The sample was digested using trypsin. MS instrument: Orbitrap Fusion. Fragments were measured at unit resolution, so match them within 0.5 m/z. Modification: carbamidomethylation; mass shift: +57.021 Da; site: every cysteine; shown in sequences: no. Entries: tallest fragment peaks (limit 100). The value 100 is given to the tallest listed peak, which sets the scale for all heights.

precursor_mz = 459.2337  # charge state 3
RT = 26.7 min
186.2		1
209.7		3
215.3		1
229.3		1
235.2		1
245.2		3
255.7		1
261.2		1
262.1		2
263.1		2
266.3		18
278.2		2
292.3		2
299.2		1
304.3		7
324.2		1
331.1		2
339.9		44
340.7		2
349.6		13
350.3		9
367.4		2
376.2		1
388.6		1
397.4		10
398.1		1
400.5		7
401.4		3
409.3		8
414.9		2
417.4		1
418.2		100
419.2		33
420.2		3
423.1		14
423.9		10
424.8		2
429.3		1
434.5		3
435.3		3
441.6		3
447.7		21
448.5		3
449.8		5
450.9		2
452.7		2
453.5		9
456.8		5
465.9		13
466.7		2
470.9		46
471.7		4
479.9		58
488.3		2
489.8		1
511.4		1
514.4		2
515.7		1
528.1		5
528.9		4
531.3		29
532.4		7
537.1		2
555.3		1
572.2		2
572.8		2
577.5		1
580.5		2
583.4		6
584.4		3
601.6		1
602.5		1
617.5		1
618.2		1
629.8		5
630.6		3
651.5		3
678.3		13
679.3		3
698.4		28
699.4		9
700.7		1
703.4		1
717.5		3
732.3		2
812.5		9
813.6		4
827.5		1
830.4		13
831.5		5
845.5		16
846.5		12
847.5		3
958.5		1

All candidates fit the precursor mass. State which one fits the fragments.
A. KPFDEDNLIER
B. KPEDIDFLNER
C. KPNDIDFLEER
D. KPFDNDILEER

B
b and y ions matched in the spectrum: 10 for A, 21 for B, 5 for C and 7 for D.

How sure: almost certain
Ions assigned:
ion	m/z
y2	304.3
y3	418.2
y3^2+	209.7
y4	531.3
y4^2+	266.3
y5	678.3
y5^2+	339.9
y6^2+	397.4
b5	583.4
b6	698.4
b6^2+	349.6
b7	845.5
b7^2+	423.1
b8^2+	479.9
b8-H2O^2+	470.9
y3 M+1	419.2
y4 M+1	532.4
b5 M+1	584.4
y5 M+1	679.3
b6 M+1	699.4